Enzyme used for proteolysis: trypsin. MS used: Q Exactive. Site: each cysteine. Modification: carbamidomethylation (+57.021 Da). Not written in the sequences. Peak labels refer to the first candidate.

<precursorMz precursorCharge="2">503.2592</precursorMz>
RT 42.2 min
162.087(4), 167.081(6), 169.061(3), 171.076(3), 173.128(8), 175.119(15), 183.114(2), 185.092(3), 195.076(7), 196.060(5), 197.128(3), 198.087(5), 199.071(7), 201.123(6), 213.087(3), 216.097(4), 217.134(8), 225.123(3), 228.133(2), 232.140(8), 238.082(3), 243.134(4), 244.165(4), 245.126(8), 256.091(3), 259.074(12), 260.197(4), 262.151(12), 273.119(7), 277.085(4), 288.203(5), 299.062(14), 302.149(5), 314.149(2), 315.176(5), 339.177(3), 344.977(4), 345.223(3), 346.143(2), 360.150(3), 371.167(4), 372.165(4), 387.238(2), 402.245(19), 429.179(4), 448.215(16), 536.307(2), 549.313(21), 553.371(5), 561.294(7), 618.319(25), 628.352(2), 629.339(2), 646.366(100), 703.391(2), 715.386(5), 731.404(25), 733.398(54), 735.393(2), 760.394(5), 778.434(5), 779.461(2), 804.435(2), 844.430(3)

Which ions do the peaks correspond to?
internal-SP-H2O	167.081
y1	175.119
internal-SP	185.092
internal-QS-H2O	198.087
internal-QS	216.097
internal-GLG	228.133
y2	232.140
a3	245.126
b3-NH3	256.091
b3	273.119
internal-PFG	302.149
y6-NH3^2	315.176
y3	345.223
b4	360.150
y4	402.245
y5	549.313
y6-NH3	629.339
y6	646.366
y7-H2O	715.386
y7	733.398
y8-NH3	844.430

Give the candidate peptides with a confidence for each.
SGQSPFGLGR - very high, 99%

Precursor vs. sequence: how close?
Since the calculated m/z is 503.2592, the error works out to -0.1 ppm.

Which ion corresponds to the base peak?
Ion y6 is the peak at m/z 646.366: the last 6 residues (PFGLGR), charge 1+.